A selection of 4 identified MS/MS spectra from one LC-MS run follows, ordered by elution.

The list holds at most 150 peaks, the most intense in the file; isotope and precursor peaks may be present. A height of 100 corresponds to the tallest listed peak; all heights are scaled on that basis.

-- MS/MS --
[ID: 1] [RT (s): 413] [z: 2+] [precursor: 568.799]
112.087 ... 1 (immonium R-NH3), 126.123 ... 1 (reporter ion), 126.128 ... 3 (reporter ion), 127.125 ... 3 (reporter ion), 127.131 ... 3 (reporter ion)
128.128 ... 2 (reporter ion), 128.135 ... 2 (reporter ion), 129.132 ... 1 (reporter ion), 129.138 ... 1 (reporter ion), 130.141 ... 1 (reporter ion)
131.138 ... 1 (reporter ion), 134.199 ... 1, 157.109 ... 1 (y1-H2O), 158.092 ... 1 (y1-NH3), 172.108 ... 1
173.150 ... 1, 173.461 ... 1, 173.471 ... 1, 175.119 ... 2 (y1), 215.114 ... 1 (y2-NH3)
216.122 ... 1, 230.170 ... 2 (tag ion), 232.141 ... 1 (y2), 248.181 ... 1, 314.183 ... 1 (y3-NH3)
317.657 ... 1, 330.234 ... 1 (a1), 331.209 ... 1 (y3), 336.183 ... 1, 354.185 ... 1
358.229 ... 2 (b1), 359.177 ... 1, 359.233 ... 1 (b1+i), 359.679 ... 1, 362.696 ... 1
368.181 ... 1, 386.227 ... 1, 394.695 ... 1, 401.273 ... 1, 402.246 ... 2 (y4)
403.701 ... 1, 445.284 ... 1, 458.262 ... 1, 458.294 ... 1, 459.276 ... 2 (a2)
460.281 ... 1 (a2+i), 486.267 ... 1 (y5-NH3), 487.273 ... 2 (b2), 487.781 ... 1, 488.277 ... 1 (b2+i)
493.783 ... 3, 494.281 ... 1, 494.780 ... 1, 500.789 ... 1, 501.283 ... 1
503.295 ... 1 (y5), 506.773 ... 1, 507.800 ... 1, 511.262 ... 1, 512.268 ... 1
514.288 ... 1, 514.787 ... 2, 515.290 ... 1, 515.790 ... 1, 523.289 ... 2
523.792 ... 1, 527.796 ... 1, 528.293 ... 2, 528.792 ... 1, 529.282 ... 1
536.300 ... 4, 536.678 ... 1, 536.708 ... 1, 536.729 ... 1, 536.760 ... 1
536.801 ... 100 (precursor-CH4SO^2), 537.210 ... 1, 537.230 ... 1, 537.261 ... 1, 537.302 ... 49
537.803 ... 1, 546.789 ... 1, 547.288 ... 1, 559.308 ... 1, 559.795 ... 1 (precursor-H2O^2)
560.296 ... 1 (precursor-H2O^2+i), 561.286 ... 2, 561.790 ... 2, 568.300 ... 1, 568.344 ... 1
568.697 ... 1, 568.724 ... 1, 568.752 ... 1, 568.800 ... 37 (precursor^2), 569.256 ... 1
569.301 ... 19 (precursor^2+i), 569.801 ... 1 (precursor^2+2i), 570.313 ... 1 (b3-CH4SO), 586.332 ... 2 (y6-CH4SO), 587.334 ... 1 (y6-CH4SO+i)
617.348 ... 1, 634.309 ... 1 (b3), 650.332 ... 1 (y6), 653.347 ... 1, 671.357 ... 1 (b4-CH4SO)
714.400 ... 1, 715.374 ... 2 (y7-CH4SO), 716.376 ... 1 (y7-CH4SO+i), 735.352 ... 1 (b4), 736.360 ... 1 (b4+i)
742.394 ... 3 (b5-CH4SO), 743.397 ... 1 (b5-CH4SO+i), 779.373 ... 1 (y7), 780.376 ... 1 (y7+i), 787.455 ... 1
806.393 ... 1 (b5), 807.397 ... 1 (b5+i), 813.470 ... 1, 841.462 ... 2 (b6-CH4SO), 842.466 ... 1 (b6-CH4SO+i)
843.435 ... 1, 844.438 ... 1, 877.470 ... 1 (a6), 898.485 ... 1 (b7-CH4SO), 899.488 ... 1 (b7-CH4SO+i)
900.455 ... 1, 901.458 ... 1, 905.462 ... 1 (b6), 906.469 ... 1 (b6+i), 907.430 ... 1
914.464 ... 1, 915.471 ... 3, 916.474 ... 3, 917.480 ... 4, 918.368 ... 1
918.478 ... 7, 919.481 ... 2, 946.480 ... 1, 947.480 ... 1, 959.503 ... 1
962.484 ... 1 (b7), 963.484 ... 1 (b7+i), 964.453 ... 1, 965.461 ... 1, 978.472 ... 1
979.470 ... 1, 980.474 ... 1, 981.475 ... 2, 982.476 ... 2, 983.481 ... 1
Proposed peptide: [TMT6plex]-QEM[Oxidation]TAVGR [good]
Mods: a TMT 6/10/11-plex tag on the N-terminus and oxidation on M3
Formula: C43[13C]4H82N13[15N]O16S
Calculated monoisotopic mass: 1135.5858 Da

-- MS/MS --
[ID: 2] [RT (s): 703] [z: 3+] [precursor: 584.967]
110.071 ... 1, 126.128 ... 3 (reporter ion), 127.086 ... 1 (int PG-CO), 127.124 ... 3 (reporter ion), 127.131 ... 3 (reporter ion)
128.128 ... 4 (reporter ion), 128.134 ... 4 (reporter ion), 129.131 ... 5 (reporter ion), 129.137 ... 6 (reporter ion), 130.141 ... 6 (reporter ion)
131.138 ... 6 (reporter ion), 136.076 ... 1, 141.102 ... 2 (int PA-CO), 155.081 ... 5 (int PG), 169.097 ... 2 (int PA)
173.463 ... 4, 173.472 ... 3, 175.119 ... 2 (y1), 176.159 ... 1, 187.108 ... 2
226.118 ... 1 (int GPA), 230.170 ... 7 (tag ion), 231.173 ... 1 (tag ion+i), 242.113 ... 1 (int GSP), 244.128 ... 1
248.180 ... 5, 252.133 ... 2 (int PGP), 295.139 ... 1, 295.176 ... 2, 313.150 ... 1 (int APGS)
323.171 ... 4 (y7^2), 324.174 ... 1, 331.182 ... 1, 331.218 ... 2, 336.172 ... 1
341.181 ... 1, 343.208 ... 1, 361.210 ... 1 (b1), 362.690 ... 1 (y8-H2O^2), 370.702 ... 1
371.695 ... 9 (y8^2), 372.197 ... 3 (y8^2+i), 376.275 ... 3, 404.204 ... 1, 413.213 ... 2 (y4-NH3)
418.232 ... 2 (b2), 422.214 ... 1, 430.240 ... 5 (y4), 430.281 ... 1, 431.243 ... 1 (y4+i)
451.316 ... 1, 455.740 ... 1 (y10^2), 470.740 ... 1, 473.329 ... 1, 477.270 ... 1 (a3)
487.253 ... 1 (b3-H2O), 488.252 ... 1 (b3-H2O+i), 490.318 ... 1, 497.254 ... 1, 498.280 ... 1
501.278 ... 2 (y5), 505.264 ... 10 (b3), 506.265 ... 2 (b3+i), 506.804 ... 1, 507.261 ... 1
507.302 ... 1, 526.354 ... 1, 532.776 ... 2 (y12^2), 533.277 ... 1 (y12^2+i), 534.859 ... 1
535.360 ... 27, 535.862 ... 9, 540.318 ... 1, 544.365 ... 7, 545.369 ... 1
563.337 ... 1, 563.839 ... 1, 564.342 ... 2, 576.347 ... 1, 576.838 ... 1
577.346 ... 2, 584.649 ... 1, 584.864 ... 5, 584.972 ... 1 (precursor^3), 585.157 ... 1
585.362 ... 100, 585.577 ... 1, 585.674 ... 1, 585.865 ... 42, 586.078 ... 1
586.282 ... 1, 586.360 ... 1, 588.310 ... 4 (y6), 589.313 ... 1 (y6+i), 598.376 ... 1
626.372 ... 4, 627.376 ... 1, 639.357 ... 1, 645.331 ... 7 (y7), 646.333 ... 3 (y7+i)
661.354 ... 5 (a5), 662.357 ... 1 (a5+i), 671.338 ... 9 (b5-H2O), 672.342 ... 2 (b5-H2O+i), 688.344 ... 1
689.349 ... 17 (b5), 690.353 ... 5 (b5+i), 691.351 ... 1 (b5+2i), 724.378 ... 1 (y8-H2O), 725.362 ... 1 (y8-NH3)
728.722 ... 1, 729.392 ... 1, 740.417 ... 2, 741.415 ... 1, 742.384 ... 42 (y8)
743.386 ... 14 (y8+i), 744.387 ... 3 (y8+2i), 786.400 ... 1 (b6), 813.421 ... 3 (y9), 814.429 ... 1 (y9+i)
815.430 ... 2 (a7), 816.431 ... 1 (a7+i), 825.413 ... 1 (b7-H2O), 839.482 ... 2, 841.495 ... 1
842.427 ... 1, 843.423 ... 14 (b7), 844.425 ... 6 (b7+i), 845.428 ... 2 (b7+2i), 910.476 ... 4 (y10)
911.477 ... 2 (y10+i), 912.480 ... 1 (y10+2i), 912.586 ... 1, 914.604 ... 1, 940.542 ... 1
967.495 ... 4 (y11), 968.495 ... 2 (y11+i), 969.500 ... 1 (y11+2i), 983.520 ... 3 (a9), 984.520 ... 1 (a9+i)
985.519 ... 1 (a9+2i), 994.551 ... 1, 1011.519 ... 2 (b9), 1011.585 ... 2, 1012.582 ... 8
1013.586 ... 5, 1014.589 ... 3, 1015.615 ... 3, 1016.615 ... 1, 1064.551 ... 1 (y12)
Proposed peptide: [TMT6plex]-MGSPSPGPAPGSAPASR [firm]
Mods: a TMT 6/10/11-plex tag on the N-terminus
Formula: C71[13C]4H122N21[15N]O24S
Calculated monoisotopic mass: 1751.8828 Da

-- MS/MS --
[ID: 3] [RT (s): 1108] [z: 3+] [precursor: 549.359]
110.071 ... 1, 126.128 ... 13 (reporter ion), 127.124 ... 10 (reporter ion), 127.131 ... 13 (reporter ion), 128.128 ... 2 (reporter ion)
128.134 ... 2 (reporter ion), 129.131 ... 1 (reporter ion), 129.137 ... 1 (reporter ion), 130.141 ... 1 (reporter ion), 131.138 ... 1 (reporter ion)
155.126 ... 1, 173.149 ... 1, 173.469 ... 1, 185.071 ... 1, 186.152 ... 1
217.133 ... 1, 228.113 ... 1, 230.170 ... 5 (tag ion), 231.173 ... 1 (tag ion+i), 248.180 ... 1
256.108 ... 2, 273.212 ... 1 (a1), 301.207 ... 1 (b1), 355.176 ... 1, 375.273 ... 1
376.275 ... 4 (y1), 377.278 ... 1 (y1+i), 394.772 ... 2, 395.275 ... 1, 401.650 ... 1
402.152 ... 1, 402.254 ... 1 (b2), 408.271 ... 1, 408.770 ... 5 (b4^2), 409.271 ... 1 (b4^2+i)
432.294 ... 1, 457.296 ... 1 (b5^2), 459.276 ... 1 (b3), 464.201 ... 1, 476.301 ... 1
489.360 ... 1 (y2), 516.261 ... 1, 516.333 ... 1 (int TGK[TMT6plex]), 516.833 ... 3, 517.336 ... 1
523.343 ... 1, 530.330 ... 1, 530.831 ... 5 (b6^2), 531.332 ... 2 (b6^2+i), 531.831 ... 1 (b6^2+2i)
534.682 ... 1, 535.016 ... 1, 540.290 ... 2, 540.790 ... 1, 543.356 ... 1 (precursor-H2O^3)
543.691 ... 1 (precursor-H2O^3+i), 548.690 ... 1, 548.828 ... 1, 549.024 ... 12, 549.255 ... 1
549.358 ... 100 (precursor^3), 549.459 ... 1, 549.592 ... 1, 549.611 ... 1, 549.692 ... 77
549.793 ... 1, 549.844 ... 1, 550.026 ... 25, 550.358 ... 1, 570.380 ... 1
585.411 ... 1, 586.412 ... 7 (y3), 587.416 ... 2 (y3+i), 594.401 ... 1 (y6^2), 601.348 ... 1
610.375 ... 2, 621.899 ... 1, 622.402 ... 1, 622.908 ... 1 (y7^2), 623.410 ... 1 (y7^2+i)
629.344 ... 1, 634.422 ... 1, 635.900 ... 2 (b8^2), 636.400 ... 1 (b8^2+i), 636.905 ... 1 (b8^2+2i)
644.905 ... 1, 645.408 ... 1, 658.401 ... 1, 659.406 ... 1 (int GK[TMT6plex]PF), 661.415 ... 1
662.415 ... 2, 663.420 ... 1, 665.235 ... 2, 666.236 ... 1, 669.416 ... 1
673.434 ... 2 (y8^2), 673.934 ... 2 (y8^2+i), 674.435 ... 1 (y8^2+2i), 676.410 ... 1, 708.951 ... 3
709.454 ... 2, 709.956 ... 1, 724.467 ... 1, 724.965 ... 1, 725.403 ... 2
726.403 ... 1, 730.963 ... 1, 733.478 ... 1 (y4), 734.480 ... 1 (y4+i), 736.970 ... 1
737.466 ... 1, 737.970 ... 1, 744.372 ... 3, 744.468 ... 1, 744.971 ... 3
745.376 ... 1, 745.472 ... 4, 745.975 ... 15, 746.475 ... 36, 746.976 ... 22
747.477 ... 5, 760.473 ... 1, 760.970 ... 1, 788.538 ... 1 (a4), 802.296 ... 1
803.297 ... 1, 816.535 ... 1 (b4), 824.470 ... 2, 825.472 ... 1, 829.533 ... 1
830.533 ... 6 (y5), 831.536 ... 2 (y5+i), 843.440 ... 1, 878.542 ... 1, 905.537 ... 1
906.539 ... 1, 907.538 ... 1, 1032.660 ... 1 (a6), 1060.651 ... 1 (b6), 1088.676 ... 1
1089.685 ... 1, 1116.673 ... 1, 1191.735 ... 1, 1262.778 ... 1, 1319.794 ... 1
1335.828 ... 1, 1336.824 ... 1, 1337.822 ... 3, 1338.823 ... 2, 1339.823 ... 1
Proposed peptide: [TMT6plex]-ATGK[TMT6plex]PFPIK[TMT6plex] [firm]
Mods: a TMT 6/10/11-plex tag on the N-terminus, a TMT 6/10/11-plex tag on K4 and a TMT 6/10/11-plex tag on K9
Formula: C70[13C]12H135N14[15N]3O17
Calculated monoisotopic mass: 1645.0535 Da

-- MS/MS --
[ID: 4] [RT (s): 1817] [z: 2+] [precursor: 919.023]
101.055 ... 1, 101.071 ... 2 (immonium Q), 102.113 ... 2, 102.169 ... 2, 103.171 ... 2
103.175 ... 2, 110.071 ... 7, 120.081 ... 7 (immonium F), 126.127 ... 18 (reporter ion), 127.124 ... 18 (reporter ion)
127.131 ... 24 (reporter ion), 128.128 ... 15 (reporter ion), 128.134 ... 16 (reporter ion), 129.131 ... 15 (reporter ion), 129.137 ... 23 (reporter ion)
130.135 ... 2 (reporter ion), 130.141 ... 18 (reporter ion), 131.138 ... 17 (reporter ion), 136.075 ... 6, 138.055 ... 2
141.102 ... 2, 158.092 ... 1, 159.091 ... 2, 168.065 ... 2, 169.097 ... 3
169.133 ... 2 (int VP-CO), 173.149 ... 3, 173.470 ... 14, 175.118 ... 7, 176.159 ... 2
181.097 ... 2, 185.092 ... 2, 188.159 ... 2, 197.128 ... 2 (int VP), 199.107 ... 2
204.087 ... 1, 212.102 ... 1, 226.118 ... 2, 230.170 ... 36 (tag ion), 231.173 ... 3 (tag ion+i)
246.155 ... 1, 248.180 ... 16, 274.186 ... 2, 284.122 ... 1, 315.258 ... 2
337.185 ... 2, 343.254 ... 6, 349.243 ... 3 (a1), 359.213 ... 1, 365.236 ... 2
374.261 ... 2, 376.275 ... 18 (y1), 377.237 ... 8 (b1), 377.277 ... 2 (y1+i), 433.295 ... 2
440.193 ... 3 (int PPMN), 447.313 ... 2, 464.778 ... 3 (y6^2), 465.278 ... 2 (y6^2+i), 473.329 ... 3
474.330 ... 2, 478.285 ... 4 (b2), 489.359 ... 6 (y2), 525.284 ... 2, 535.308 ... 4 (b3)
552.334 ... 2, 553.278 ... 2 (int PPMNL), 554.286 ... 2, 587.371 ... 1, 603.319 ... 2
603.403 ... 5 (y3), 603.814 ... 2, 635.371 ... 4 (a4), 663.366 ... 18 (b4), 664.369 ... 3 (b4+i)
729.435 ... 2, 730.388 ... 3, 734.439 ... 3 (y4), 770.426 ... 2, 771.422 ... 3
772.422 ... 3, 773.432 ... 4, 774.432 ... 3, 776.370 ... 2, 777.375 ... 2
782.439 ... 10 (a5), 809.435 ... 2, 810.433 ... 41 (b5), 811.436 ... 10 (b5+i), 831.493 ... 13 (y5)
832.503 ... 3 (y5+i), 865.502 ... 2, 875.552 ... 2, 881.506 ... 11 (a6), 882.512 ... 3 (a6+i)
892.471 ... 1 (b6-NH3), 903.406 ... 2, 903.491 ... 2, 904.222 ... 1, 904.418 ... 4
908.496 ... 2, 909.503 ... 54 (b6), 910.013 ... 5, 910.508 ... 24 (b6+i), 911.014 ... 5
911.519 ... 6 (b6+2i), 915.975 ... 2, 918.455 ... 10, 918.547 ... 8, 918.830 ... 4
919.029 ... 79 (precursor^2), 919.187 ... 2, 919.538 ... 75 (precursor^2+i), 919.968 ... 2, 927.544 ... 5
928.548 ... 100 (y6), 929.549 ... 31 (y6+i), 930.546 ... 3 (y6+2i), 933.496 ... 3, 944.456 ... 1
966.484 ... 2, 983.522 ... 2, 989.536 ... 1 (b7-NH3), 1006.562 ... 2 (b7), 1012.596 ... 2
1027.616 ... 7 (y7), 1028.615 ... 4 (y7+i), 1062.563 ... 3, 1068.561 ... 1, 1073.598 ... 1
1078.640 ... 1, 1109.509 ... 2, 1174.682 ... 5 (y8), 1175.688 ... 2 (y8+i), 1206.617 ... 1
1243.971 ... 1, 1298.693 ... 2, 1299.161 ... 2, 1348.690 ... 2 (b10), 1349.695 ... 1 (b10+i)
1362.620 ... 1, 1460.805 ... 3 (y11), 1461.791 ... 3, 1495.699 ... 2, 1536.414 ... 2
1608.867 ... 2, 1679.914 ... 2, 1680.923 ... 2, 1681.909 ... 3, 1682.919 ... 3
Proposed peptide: [TMT6plex]-FTGQFVPPMNLK[TMT6plex] [firm]
Mods: a TMT 6/10/11-plex tag on the N-terminus and a TMT 6/10/11-plex tag on K12
Formula: C81[13C]8H139N17[15N]2O20S
Calculated monoisotopic mass: 1836.0374 Da

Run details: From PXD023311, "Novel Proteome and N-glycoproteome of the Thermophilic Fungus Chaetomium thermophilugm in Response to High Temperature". Sample source (organism): Thermochaetoides thermophila. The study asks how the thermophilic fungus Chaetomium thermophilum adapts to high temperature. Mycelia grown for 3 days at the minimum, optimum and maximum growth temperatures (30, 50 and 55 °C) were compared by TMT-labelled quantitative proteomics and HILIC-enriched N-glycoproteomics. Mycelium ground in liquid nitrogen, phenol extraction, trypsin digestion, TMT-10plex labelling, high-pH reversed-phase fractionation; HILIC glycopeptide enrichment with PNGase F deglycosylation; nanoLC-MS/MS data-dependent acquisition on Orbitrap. Sample details: strain: CGMCC 3.17990; material: mycelium; medium: CCM medium; time: 3 days growth; temperature: 30, 50 and 55 °C mixed in one TMT set; fraction: 15. The protein sample was treated with trypsin for digestion. Acquisition details: instrument Q Exactive Plus, fragmentation HCD.